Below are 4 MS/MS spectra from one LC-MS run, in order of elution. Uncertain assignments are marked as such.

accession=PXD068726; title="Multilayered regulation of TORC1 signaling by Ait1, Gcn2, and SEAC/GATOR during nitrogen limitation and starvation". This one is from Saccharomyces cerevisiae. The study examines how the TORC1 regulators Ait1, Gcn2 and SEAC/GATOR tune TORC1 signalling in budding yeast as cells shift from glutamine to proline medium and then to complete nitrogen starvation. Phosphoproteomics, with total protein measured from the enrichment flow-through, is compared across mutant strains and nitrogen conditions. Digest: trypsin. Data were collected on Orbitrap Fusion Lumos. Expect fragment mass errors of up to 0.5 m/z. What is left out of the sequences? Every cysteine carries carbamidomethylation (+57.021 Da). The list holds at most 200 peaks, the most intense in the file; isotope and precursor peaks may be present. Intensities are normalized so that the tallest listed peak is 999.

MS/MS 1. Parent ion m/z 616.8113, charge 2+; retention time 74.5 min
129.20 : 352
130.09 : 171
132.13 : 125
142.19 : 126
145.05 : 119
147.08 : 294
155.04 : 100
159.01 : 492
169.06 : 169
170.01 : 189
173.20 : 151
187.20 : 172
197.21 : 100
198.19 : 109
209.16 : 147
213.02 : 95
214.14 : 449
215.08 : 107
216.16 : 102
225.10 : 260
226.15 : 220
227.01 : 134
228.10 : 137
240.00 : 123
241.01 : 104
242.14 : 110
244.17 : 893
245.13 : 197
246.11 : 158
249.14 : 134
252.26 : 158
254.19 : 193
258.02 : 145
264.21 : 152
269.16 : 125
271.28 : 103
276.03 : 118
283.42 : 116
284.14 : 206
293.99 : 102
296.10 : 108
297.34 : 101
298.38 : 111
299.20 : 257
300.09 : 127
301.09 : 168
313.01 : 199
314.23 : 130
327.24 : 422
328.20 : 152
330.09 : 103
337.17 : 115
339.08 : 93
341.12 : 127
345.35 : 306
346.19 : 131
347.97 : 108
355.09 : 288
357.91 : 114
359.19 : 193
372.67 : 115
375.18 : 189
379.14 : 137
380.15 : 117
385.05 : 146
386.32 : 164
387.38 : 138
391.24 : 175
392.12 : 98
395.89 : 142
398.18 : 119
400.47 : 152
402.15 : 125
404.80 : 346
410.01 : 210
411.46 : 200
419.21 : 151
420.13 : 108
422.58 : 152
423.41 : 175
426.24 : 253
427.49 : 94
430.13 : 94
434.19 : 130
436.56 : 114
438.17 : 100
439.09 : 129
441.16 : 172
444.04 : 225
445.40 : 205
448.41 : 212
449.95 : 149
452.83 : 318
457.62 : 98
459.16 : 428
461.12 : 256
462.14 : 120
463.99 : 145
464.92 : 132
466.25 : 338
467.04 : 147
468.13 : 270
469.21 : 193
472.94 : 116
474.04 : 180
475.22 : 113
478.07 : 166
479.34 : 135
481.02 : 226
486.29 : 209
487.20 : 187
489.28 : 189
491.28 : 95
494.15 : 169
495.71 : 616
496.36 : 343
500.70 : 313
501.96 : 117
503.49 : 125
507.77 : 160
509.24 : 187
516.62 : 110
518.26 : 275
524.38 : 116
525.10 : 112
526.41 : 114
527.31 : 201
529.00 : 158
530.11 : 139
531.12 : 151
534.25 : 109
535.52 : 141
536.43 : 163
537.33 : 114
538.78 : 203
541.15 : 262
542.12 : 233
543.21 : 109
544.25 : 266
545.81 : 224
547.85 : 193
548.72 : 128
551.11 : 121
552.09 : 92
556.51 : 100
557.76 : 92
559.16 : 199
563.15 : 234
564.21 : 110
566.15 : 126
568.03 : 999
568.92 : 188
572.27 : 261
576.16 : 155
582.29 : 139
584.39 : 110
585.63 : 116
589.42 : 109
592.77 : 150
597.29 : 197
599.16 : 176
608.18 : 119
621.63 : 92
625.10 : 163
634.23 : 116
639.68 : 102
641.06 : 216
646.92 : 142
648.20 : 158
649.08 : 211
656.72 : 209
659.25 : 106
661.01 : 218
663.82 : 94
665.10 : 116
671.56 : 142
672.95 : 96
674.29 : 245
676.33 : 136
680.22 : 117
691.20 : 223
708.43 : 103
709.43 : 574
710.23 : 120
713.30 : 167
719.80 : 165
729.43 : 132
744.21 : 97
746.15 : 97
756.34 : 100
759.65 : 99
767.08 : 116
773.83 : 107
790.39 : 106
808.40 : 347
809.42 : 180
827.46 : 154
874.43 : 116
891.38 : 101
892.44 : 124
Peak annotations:
mz,ion
568.03,precursor-98^2
244.17,y2
709.43,y6
214.14,b3-98
459.16,y4
327.24,b4-98
129.20,y1-18
808.40,y7
404.80,y7^2
345.35,y3
147.08,y1
572.27,y5
225.10,b2
426.24,b5-98
809.42,y7 M+1
676.33,b7-98
293.99,b3-18
Proposed peptide: S[+79.9663]GSIVHINTPK, probability 50%; or SGS[+79.9663]IVHINTPK, probability 50%
Localization is not certain.
From protein: L-threo-3-hydroxyaspartate ammonia-lyase (SRY1, P36007)
Protein's organism: Saccharomyces cerevisiae
Observed mass: 1231.608 Da

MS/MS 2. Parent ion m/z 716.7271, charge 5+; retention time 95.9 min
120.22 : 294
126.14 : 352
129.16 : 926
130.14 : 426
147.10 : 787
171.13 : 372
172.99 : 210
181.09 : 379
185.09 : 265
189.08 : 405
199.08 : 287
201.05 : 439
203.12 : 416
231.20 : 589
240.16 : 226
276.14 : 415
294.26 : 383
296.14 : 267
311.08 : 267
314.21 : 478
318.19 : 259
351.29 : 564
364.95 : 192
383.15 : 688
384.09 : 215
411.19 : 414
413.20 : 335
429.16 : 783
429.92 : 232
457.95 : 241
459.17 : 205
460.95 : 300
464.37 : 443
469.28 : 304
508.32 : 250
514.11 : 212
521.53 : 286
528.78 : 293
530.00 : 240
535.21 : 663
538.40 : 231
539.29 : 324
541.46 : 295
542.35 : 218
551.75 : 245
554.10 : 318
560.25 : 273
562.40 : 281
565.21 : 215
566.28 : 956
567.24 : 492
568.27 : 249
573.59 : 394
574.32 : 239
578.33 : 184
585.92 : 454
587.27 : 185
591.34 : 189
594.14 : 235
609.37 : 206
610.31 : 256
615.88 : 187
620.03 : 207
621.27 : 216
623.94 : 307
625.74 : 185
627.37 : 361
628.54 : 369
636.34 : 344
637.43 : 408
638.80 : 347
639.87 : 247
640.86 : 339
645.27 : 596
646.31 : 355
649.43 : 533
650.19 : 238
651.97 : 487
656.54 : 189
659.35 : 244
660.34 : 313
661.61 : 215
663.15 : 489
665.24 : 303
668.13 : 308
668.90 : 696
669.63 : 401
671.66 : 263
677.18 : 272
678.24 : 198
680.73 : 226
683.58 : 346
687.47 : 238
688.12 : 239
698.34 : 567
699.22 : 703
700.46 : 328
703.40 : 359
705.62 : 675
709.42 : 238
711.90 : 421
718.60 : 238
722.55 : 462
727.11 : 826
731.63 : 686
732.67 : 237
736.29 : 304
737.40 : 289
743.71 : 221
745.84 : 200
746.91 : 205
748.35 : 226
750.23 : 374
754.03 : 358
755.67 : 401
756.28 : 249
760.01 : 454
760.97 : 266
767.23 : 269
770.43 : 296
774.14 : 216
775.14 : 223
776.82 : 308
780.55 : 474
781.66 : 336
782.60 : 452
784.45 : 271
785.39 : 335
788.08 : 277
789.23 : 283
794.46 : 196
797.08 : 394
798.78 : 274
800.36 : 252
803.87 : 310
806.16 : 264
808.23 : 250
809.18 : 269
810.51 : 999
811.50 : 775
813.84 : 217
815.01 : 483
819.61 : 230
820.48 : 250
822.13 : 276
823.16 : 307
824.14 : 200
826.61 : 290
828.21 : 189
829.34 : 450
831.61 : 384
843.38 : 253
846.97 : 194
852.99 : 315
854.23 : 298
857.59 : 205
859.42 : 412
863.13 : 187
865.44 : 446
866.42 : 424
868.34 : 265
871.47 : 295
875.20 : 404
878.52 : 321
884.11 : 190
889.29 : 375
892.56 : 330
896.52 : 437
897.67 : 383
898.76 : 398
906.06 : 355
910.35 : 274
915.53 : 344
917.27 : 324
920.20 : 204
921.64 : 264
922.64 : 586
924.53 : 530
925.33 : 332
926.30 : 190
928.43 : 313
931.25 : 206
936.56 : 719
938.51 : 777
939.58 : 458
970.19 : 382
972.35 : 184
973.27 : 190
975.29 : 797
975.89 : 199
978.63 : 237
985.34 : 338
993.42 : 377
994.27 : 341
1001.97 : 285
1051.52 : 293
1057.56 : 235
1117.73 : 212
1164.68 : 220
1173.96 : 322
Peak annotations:
mz,ion
810.51,y7
147.10,y1
938.51,y8
535.21,y5
351.29,y3
939.58,y8 M+1
464.37,y4
294.26,y2
120.22,immonium F
199.08,b2-98
Proposed peptide: ES[+79.9663]DDLDDVSLNHDERRPSSGEAHQFQALGFK, probability 80%; or ESDDLDDVS[+79.9663]LNHDERRPSSGEAHQFQALGFK, probability 10%; or ESDDLDDVSLNHDERRPSS[+79.9663]GEAHQFQALGFK, probability 5%
Localization is not certain.
From protein: GRASP65 homolog protein 1 (GRH1, Q04410)
Protein's organism: Saccharomyces cerevisiae
Observed mass: 3578.599 Da

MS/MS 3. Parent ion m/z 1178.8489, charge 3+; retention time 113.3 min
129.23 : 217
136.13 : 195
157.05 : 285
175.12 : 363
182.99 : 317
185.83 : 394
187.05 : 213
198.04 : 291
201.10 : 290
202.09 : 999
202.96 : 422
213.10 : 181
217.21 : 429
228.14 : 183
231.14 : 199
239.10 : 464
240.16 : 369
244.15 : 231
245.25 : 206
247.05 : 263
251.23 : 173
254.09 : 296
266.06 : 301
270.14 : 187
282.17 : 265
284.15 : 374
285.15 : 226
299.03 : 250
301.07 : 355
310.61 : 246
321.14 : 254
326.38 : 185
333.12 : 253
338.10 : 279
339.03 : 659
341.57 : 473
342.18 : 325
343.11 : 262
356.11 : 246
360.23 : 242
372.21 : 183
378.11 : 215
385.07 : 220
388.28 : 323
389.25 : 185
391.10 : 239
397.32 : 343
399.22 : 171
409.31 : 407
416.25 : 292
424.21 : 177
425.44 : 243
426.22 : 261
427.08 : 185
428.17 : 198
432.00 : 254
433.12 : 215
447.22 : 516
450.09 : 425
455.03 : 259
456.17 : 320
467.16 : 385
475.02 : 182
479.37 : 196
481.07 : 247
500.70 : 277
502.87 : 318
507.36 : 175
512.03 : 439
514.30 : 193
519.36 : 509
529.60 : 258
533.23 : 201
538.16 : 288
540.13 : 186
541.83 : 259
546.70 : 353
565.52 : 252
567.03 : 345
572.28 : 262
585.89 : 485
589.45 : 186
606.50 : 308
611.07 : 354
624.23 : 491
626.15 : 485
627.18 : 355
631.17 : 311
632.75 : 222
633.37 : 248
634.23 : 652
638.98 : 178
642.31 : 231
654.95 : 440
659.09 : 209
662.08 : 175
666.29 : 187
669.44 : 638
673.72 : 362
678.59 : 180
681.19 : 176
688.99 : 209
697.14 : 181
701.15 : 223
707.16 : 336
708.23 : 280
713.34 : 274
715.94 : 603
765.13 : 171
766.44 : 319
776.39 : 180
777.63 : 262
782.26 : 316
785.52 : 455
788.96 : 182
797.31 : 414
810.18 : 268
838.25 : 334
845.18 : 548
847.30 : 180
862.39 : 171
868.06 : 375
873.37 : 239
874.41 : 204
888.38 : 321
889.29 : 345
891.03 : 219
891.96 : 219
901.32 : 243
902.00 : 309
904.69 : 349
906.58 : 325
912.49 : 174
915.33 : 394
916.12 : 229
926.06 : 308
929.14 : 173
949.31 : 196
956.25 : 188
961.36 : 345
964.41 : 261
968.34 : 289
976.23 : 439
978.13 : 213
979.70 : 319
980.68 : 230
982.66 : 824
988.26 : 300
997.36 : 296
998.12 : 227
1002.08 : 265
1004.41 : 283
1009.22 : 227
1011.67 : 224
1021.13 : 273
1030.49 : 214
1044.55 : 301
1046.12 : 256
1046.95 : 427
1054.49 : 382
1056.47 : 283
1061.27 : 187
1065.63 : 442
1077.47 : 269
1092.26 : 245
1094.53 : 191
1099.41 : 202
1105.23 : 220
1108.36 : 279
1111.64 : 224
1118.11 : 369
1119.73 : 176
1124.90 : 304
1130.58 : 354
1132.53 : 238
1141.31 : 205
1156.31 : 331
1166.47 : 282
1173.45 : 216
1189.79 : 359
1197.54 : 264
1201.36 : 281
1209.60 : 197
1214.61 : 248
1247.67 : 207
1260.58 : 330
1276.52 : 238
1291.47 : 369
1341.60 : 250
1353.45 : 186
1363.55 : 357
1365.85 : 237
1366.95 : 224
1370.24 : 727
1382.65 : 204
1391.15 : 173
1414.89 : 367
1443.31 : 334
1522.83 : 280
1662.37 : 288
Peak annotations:
mz,ion
202.09,b2
447.22,b5
1189.79,y11
1363.55,y13
889.29,y7
538.16,y4
1004.41,y8
360.23,b4
873.37,b18-98^2
1276.52,y12
136.13,immonium Y
776.39,y6
Proposed peptide: NSSASTIAAANVDS[+79.9663]DDDETNLSSAGGDITHDIYK, probability 20%; or NSSAST[+79.9663]IAAANVDSDDDETNLSSAGGDITHDIYK, probability 15%; or NSSAS[+79.9663]TIAAANVDSDDDETNLSSAGGDITHDIYK, probability 15%; or NSSASTIAAANVDSDDDET[+79.9663]NLSSAGGDITHDIYK, probability 15%
Localization is not certain.
Observed mass: 3533.525 Da

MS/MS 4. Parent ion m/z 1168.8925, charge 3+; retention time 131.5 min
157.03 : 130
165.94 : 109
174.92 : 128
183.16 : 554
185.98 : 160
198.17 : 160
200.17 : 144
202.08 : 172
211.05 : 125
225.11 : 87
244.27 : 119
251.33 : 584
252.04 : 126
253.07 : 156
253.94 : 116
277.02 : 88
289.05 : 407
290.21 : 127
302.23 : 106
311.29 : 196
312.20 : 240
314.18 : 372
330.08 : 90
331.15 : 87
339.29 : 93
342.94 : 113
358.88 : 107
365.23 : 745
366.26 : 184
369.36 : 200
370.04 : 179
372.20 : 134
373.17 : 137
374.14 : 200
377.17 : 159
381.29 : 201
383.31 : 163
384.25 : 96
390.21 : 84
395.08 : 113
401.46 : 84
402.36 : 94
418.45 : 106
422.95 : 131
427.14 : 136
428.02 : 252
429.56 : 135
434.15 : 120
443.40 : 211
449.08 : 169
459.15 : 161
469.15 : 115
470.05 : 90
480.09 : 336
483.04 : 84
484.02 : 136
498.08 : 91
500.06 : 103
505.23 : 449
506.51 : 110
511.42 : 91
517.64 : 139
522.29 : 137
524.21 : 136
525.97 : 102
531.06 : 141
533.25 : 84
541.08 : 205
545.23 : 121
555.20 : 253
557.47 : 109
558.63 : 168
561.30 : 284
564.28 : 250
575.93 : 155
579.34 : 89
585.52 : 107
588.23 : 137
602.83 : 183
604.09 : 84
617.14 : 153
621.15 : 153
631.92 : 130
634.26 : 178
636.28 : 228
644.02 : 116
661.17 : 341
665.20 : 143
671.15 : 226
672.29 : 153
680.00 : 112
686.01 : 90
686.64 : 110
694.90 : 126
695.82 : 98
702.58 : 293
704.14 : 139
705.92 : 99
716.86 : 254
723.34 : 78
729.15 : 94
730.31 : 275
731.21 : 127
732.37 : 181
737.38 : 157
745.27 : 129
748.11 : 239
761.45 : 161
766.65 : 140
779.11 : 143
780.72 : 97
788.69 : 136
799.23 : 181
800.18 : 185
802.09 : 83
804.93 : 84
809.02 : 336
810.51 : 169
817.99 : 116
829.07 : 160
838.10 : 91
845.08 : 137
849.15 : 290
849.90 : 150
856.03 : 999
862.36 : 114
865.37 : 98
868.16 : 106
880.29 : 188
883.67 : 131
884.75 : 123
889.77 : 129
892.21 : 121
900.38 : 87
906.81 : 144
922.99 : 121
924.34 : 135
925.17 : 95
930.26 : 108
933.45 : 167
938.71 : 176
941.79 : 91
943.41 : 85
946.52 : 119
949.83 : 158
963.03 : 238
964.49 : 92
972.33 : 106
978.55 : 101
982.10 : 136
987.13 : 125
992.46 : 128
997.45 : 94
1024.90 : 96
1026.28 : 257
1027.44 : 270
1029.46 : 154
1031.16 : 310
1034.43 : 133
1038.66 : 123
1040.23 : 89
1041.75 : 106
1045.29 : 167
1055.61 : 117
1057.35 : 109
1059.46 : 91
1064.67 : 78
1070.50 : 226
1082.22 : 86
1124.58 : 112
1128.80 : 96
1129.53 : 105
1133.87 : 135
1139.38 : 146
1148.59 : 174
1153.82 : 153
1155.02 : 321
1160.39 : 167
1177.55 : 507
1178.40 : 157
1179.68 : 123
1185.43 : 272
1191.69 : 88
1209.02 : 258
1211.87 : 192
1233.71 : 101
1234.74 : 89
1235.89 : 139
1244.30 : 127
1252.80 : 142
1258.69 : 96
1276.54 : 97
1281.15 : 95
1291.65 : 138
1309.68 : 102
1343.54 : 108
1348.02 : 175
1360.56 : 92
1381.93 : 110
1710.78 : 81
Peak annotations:
mz,ion
365.23,b3
251.33,b2
183.16,b3^2
1177.55,y10
505.23,y4
289.05,y2
561.30,b5
730.31,y6-18
366.26,b3 M+1
1178.40,y10 M+1
731.21,y6-18 M+1
1276.54,b11
964.49,b17^2
1064.67,b10-98
Proposed peptide: LHNPVSYS[+79.9663]PSNEPIQPSSSLLSQLTQDTDNR, probability 45%; or LHNPVS[+79.9663]YSPSNEPIQPSSSLLSQLTQDTDNR, probability 15%; or LHNPVSYSPSNEPIQPSSS[+79.9663]LLSQLTQDTDNR, probability 10%; or LHNPVSYSPSNEPIQPSS[+79.9663]SLLSQLTQDTDNR, probability 5%
Localization is not certain.
Observed mass: 3503.656 Da